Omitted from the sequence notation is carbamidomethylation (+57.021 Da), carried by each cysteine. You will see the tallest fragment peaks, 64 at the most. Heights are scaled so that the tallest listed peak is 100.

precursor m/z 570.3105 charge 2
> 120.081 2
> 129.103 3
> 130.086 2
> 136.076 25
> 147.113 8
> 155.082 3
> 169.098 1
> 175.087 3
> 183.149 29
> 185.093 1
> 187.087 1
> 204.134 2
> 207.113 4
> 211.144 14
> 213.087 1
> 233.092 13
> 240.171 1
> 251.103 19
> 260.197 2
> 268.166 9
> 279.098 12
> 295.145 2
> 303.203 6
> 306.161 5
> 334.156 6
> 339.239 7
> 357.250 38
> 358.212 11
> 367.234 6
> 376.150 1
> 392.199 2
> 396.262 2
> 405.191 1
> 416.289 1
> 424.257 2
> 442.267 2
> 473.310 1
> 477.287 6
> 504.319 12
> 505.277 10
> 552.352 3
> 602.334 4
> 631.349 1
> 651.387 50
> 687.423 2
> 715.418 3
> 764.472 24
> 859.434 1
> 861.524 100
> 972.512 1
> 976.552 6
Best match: YDPIFFPLK
Assignment confidence: 0.99
Other contenders: -
Molecular formula: C59H82N10O13
Theoretical neutral mass: 1138.6063 Da
Error: +0.1 ppm
Explained intensity: 80%
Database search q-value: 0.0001
Organism: Trichoplusia ni
Peak assignments: 861.524 is y(7), 651.387 is y(5), 357.250 is y(3), 183.149 is int. PI-CO, 136.076 is immonium Y, 764.472 is y(6), 251.103 is a(2), 211.144 is int. PI, 504.319 is y(4), 279.098 is b(2), 358.212 is int. PIF, 147.113 is y(1), 339.239 is y(3)-H2O, 976.552 is y(8), 602.334 is int. PIFFP, 129.103 is y(1)-H2O, 715.418 is int. PIFFPL, 392.199 is int. FFP, 130.086 is y(1)-NH3, 260.197 is y(2), 120.081 is immonium F, 295.145 is int. FF, 376.150 is b(3), 213.087 is int. DP, 185.093 is int. DP-CO

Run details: The study's record names Spodoptera frugiperda and Trichoplusia ni. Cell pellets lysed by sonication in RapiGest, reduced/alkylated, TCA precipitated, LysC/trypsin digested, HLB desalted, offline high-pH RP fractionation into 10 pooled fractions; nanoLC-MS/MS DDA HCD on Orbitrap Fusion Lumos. Sample details: strain: High Five; material: cells; extract: tryptic peptides, high pH reversed-phase prefractionated; method: MaxQuant Andromeda peak list, HCD FTMS. Proteins were digested with trypsin. Processing: isotope clusters collapsed and converted to charge 1; other peaks left as measured.